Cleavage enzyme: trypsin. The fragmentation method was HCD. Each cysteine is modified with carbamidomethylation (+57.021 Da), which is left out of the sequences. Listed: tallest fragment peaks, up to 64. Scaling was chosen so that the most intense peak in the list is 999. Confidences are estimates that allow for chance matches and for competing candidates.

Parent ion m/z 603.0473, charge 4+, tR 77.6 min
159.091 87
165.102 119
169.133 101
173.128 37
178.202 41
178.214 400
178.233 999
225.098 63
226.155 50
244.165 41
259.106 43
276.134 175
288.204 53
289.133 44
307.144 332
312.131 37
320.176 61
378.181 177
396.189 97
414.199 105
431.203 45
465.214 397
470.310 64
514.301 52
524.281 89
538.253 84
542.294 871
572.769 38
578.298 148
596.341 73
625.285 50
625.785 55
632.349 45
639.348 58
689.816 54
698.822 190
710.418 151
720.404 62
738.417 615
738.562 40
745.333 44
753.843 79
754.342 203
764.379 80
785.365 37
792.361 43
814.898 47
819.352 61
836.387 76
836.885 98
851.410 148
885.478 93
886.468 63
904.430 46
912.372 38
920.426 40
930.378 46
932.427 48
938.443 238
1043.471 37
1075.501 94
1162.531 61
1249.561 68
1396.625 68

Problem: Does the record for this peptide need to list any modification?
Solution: No modification to report.

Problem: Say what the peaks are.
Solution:
| m/z | ion |
|---|---|
| 307.144 | y2 |
| 378.181 | y3 |
| 465.214 | y4 |
| 578.298 | y5 |
| 764.379 | y6 |
| 851.410 | y7 |
| 938.443 | y8 |
| 1075.501 | y9 |
| 538.253 | y9 2+ |
| 1162.531 | y10 |
| 1249.561 | y11 |
| 625.285 | y11 2+ |
| 1396.625 | y12 |
| 698.822 | y12 2+ |
| 836.387 | y14 2+ |
| 226.155 | b2 |
| 542.294 | b6 |
| 639.348 | b7 |
| 320.176 | b7 2+ |
| 738.417 | b8 |
| 885.478 | b9 |
| 289.133 | y2-H2O |
| 920.426 | y8-H2O |
| 572.769 | y10-H2O 2+ |
| 689.816 | y12-H2O 2+ |
| 753.843 | y13-H2O 2+ |
| 754.342 | y13-NH3 2+ |
| 524.281 | b6-H2O |
| 720.404 | b8-H2O |
| 814.898 | b16-NH3 2+ |
| 514.301 | a6 |
| 710.418 | a8 |
| 225.098 | internal SH |
| 276.134 | internal FQ |
| 312.131 | internal SSH |
| 414.199 | internal PGTSA |
| 159.091 | imm W |
| 625.785 | y11 2+ isotope |
| 836.885 | y14 2+ isotope |

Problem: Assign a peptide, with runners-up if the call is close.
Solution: KPGTSAPVFQFSSHSSWISACK - 0.99